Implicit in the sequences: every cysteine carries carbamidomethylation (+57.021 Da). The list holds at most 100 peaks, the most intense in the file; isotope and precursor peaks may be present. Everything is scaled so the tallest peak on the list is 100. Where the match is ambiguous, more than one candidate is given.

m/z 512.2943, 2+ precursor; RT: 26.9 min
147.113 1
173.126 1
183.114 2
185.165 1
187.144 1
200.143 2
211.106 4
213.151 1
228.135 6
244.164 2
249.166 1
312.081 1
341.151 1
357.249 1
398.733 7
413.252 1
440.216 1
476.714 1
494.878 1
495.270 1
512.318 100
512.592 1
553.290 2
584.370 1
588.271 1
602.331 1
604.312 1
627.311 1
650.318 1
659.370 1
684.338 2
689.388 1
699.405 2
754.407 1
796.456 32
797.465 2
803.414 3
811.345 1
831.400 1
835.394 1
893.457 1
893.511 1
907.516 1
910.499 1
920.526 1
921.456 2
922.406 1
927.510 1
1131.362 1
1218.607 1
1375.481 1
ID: LNPDQVLPK
Confidence: 99%
Other candidates: none in contention
Modifications: none | Formula: C46H78N12O14 | Monoisotopic mass: 1022.5760 Da | Matched intensity: 32% | Bond coverage: 7 of 8 | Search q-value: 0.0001 | From protein: Xaa-Pro aminopeptidase (CEY00_Acc00967, A0A2R6S2G8) | Protein positions: 314-322 | Organism: Actinidia chinensis | Precursor neutral mass: 1022.574 Da | Order not fixed by the main ion series: Q5-V6
Peaks accounted for:
147.113	y1
244.164	y2
357.249	y3
584.370	y5
699.405	y6
796.456	y7
398.733	y7++
910.499	y8
228.135	b2
440.216	b4
211.106	b2-NH3
650.318	b6-NH3
200.143	a2
797.465	y7 isotope

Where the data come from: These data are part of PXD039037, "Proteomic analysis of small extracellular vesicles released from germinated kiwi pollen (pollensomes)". The sample under study is from Actinidia chinensis. The sample: material: extracellular vesicles from pollen; treatment: germinated pollen; medium: germination medium (10% sucrose, boric acid, calcium nitrate). Proteolysis: trypsin. Source instrument: TripleTOF 6600.